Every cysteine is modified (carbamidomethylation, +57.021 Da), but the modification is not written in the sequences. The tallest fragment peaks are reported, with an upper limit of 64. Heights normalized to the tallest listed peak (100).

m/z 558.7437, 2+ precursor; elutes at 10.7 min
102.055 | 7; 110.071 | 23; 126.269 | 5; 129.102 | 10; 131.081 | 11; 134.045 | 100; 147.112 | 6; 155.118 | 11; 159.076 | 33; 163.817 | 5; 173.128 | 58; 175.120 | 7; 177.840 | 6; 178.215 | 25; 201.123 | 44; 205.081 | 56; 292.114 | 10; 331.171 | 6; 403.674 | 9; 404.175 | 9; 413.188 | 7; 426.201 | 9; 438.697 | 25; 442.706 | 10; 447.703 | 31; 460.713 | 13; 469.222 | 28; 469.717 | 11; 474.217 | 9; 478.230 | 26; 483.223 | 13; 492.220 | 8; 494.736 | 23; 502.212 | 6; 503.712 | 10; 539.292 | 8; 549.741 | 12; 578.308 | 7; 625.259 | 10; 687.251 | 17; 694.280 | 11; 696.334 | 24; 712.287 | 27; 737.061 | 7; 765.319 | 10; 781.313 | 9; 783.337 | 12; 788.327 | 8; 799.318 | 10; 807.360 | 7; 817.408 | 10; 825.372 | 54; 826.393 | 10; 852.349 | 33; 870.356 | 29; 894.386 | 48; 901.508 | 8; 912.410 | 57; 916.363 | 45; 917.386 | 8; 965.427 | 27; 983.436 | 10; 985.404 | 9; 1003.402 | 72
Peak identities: y1+ 134.045; y2+ 205.081; y3+ 292.114; y6+ 687.251; y8+ 916.363; y9+ 1003.402; y9++ 502.212; b2+ 201.123; b6+ 696.334; b7+ 825.372; b7++ 413.188; b8+ 912.410; b9+ 983.436; b9++ 492.220; y9-H2O+ 985.404; b7-H2O+ 807.360; b7-H2O++ 404.175; b8-H2O+ 894.386; b8-H2O++ 447.703; b9-H2O+ 965.427; b9-H2O++ 483.223; a2+ 173.128; precursor-H2O++ 549.741; internal-SA-CO 131.081; internal-SA 159.076; immonium E 102.055; immonium H 110.071
Rank 1: LSTQHEESAD
Confidence: 99%
PTMs: none
Formula: C44H69N13O21
Monoisotopic mass: 1115.4731 Da
Matched intensity: 63%
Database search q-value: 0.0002

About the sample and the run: Sample conditions: run type: standard; material: synthetic tryptic peptide pool. Peptides were fragmented with HCD and the spectra were recorded on Orbitrap Fusion ETD. Source: synthetic peptides.